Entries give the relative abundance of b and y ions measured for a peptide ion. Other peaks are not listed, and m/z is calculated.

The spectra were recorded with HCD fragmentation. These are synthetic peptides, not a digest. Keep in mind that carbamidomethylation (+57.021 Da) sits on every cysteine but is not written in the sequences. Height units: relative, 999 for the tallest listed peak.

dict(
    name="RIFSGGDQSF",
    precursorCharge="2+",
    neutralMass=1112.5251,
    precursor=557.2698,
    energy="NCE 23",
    msms={
    166.086: (603, "y1"),
    253.118: (857, "y2"),
    270.192: (80, "b2"),
    309.672: (7, "b6 2+"),
    367.185: (79, "b7 2+"),
    381.177: (46, "y3"),
    417.261: (208, "b3"),
    431.214: (222, "b8 2+"),
    474.730: (686, "b9 2+"),
    496.204: (15, "y4"),
    504.293: (132, "b4"),
    553.225: (13, "y5"),
    561.314: (71, "b5"),
    610.247: (47, "y6"),
    618.336: (105, "b6"),
    697.279: (83, "y7"),
    733.363: (289, "b7"),
    844.347: (36, "y8"),
    861.421: (999, "b8"),
    948.453: (516, "b9")
}
)

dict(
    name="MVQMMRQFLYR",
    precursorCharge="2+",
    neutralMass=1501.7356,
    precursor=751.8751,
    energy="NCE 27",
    msms={
    175.119: (999, "y1"),
    231.116: (282, "b2"),
    338.182: (222, "y2"),
    359.175: (553, "b3"),
    726.393: (232, "y5"),
    1052.484: (227, "b8"),
    1165.568: (663, "b9"),
    1328.631: (756, "b10")
}
)

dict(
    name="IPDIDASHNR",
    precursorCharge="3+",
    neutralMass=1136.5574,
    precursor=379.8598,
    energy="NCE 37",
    msms={
    175.119: (350, "y1"),
    211.144: (20, "b2"),
    213.614: (174, "y3 2+"),
    257.130: (102, "y4 2+"),
    289.162: (288, "y2"),
    292.649: (101, "y5 2+"),
    326.171: (64, "b3"),
    350.162: (129, "y6 2+"),
    406.704: (31, "y7 2+"),
    426.221: (304, "y3"),
    464.218: (31, "y8 2+"),
    513.253: (433, "y4"),
    554.282: (17, "b5"),
    584.290: (999, "y5"),
    699.317: (967, "y6"),
    812.401: (197, "y7"),
    927.428: (245, "y8")
}
)

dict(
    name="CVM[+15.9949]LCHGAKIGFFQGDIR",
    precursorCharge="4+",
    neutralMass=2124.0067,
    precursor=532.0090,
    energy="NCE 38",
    msms={
    175.119: (218, "y1"),
    260.106: (94, "b2"),
    288.203: (999, "y2"),
    403.230: (20, "y3"),
    407.142: (76, "b3"),
    460.251: (204, "y4"),
    588.310: (193, "y5"),
    723.386: (27, "y13 2+"),
    735.378: (122, "y6"),
    882.447: (27, "y7"),
    939.468: (134, "y8"),
    1052.552: (41, "y9")
}
)